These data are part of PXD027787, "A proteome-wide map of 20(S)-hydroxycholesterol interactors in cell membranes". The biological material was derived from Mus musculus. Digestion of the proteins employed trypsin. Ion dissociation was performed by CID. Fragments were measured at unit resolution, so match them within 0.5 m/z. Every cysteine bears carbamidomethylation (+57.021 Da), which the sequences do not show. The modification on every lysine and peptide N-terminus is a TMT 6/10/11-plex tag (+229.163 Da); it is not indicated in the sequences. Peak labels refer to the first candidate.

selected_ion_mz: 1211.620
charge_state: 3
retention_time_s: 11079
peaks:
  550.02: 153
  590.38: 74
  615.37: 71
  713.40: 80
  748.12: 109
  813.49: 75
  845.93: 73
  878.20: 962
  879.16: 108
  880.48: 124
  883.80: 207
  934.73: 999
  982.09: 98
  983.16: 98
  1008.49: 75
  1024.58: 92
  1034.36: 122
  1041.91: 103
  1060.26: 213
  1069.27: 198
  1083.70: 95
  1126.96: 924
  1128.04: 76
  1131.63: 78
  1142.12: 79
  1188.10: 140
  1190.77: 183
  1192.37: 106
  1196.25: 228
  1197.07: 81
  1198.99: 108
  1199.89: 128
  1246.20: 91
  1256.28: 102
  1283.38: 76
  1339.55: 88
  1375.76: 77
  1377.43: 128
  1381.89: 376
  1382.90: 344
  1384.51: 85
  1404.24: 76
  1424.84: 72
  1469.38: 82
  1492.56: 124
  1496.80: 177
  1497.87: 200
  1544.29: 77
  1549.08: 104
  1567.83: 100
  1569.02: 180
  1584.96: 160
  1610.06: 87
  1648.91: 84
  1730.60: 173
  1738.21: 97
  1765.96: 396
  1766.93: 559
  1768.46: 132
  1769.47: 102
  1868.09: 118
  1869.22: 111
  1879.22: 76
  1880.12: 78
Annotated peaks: {"y7": 880.48, "y11": 1381.89, "y12 +D": 1496.80, "y13 +A": 1567.83, "y15 +PT": 1765.96, "y15(2+)": 883.80, "y16 +L": 1879.22, "b7(2+)": 550.02, "b10(2+) +IVD": 713.40, "b12(2+) +SL": 813.49, "b13(2+) +E": 878.20, "b14 +L": 1868.09, "b14(2+)": 934.73, "b17(2+) +PTA": 1069.27, "b18(2+) +D": 1126.96, "b22(2+)": 1377.43, "b24(2+) +TE": 1492.56, "b25(2+) +L": 1549.08, "y24-H2O(2+)": 1384.51, "b16-H2O(2+)": 1024.58, "b17-H2O(2+)": 1060.26, "a3": 590.38, "y11 iso1": 1382.90, "y12 iso1": 1497.87, "b14 iso1": 1869.22, "y16 iso1": 1880.12}
First choice: LM(ox)QDDLHIVDSLELPTADPQYLTELAQYR 0.90
Modifications: oxidation on M2; Elemental formula: C158[13C]4H255N38[15N]O53S; Theoretical neutral mass: 3631.8283 Da; Share of listed intensity explained: 59%; Cleavages seen: 11 of 28; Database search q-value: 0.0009; From protein: Large ribosomal subunit protein uL4m (Mrpl4, Q9DCU6); Residues: 182-210